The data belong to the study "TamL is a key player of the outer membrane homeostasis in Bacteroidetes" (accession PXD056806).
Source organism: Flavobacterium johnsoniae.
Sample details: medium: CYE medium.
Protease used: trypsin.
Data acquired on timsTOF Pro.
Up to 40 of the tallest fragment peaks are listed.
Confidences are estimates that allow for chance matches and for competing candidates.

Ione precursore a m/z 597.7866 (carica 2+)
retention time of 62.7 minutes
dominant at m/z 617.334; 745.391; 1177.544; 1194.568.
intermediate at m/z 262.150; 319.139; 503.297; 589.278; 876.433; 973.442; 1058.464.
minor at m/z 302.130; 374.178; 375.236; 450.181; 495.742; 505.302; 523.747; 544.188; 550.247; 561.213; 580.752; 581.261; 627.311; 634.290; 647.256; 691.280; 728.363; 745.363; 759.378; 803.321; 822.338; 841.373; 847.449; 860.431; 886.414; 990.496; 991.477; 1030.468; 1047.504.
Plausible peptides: {"FGNMQNQISR": "very strong, 99%"}
PTMs: none; Chemical formula: C49H79N17O16S; Error: -2.1 ppm; Explained intensity: 69%; Bonds covered: 8 of 9; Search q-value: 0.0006; From protein: Porin (SAMN05444388_101124, A0A1M5FVJ1); Residues: 23-32; Taxon: Flavobacterium johnsoniae; Stretches of unproven order: S9-R10
Fragment assignments:
262.15,y2
319.14,b3
375.24,y3
450.18,b4
495.74,y8++
503.30,y4
561.21,b5-NH3
589.28,prec-NH3++
617.33,y5
728.36,y6-NH3
745.39,y6
803.32,b7-NH3
876.43,y7
973.44,y8-NH3
1030.47,y9-NH3
1047.50,y9
1194.57,prec